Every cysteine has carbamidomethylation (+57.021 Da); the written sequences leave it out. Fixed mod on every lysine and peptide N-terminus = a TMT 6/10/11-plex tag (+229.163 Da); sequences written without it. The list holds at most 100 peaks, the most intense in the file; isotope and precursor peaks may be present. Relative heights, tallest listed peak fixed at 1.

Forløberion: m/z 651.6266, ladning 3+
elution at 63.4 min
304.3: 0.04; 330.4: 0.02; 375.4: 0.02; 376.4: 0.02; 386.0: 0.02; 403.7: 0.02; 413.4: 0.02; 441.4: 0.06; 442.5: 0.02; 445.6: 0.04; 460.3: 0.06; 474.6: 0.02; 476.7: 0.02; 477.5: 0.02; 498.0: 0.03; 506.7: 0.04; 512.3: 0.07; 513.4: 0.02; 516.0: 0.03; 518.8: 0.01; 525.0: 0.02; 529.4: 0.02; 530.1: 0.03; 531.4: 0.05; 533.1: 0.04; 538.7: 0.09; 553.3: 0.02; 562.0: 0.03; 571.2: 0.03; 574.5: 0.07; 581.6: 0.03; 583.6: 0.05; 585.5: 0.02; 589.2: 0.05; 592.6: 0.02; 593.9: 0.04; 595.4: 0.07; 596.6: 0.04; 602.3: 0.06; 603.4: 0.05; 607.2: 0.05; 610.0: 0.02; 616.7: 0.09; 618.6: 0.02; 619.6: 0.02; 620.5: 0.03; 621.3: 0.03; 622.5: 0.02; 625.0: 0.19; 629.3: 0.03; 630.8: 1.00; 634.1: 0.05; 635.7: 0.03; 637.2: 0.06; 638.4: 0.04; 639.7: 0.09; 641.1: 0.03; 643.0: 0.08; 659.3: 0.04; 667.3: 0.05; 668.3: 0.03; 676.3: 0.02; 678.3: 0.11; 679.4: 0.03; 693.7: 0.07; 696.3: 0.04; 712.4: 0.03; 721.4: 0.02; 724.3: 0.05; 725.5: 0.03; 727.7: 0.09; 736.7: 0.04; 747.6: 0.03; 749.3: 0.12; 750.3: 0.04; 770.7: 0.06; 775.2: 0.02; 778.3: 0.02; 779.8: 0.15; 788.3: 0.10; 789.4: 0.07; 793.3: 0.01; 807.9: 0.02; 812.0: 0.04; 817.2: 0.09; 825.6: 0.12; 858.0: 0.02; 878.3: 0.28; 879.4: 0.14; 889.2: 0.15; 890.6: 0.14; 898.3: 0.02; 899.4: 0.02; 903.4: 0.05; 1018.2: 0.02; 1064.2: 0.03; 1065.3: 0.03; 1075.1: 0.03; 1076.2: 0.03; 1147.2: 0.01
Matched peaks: 512.3 is y_4; 659.3 is y_5 +M[Oxidation]; 788.3 is y_6 +E; 889.2 is y_7 +T; 538.7 is y_8^2 +W; 460.3 is b_2 +DD; 678.3 is b_4 +AF; 749.3 is b_5 +A; 878.3 is b_6 +E; 825.6 is b_12^2; 513.4 is y_4 13C; 679.4 is b_4 13C; 750.3 is b_5 13C; 879.4 is b_6 13C
First choice: DDAFAEWTEM[Oxidation]AHER
Certainty: 0.99
Mass error: +0.3 ppm; Intensity explained: 24%; Backbone bonds with an ion: 9 of 13; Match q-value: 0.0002; Observed mass: 1951.858 Da; Order not shown by the fragments: D1-D2, A3-F4, A11-H12, E13-R14

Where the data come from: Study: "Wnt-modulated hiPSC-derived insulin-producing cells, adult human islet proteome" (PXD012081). Material from Homo sapiens was analysed. Proteins were subjected to digestion with trypsin. The mass spectrometer used was Orbitrap Fusion, with CID as the fragmentation method. Fragment tolerance: 0.5 m/z.